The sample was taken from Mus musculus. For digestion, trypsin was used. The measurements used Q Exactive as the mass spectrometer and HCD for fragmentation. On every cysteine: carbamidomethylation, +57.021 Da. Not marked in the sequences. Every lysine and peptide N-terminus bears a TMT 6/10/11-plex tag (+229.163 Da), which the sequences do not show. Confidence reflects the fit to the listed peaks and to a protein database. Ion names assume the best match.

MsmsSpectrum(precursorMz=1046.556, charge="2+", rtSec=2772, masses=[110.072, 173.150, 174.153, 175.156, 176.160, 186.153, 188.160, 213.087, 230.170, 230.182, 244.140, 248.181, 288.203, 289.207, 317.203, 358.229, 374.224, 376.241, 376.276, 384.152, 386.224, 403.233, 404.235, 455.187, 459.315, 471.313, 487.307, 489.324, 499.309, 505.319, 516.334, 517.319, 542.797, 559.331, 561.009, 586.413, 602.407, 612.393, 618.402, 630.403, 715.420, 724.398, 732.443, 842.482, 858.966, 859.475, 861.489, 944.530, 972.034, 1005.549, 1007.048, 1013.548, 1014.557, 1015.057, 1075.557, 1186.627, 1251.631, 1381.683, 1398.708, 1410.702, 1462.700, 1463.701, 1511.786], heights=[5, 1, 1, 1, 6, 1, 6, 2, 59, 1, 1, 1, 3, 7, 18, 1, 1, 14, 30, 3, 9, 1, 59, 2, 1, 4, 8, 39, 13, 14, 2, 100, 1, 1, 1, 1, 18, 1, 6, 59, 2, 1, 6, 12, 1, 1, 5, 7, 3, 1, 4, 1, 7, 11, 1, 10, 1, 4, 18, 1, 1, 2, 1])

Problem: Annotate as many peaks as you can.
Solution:
* 376.28 = y1 +K
* 505.32 = y2 +E
* 618.40 = y3 +L
* 732.44 = y4 +N
* 861.49 = y5 +E
* 1462.70 = y11
* 317.20 = b1 +S
* 404.24 = b2 +S
* 517.32 = b3 +L
* 630.40 = b4 +I
* 842.48 = b6 +PD
* 1013.55 = b8 +GN
* 487.31 = y2-18
* 715.42 = y4-17
* 944.53 = y6-64
* 1186.63 = y9-64
* 1398.71 = y11-64
* 1511.79 = y12-64
* 386.22 = b2-18
* 499.31 = b3-18
* 612.39 = b4-18
* 1410.70 = b12-64
* 289.21 = a1
* 376.24 = a2
* 489.32 = a3
* 602.41 = a4
* 1014.56 = p-64(2+)
* 213.09 = internal-PD
* 384.15 = internal-PDGN
* 455.19 = internal-PDGNA
* 230.17 = tag ion
* 1015.06 = p-64(2+) iso1
* 1463.70 = y11 iso1

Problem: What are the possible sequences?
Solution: {"SSLIPDGNAM[+15.9949]ENLEK": "almost certain"}

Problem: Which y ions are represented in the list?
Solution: y1, y2, y3, y4, y5 and y11.

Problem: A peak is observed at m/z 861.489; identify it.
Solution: m/z 861.489 is identified as y5, representing the last 5 residues (ENLEK), charge 1+.

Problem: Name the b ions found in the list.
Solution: b1, b2, b3, b4, b6 and b8.

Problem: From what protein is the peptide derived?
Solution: RING-type E3 ubiquitin transferase (Trim63, F8VPZ1), residues 5 to 19.